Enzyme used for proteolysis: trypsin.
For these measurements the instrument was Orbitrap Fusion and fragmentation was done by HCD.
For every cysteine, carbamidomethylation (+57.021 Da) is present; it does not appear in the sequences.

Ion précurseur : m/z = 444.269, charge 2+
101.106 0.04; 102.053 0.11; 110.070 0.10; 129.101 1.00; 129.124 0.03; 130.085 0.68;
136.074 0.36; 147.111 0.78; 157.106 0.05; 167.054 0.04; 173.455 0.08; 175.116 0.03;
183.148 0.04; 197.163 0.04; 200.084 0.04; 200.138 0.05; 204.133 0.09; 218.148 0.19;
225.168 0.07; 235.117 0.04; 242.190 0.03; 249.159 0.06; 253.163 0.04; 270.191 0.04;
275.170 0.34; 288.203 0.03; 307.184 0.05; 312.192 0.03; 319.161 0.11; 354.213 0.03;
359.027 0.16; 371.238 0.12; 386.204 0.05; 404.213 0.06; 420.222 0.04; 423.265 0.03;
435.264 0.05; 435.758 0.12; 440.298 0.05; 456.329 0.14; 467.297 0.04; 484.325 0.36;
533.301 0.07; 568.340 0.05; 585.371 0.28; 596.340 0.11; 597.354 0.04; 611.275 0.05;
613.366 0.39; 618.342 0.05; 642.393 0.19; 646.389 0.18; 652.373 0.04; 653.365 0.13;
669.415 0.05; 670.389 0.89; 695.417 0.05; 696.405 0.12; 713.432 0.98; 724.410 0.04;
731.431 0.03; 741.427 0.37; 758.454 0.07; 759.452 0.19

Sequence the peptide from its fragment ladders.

The 2+ precursor at m/z 444.269 corresponds to a neutral mass of 886.523 Da.

The y ladder begins at 19.018 (water plus a proton) and is read from the C-terminus:
y1 147.111: +128.093 = K
y2 218.148: +71.037 = A
y3 275.170: +57.022 = G
y4 404.213: +129.043 = E
y6 618.342: +214.129 = a mass that would fit L/I + T
y7 731.431: +113.089 = L/I
MH+ minus the last y ion: 156.10 = R

The b series goes from the N-terminus, and its starting value is a proton (1.007):
b2 270.191: +269.184 = a mass that would fit L/I + R
b3 371.238: +101.047 = T
b4 484.325: +113.087 = L/I
b5 613.366: +129.041 = E
b6 670.389: +57.023 = G
b7 741.427: +71.038 = A
Last b ion to whole peptide (MH+, less water): 128.09 = K

The matched peptide is RLTLEGAK, calculated mass 886.524 Da. The mass differences alone cannot distinguish L from I.

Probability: 99%
Fragment matches: {"129.101": "y1-H2O", "713.432": "y7-H2O", "670.389": "b6", "147.111": "y1", "130.085": "y1-NH3", "613.366": "b5", "741.427": "b7", "484.325": "b4", "275.170": "y3", "585.371": "a5", "642.393": "a6", "218.148": "y2", "456.329": "a4", "653.365": "b6-NH3", "371.238": "b3", "435.758": "p-NH3^2", "102.053": "imm. E", "596.340": "b5-NH3", "404.213": "y4", "618.342": "y6", "200.138": "y2-H2O", "435.264": "p-H2O^2", "386.204": "y4-H2O", "307.184": "b5^2", "652.373": "b6-H2O", "724.410": "b7-NH3", "253.163": "b2-NH3", "467.297": "b4-NH3", "101.106": "imm. K", "270.191": "b2", "354.213": "b3-NH3", "731.431": "y7"}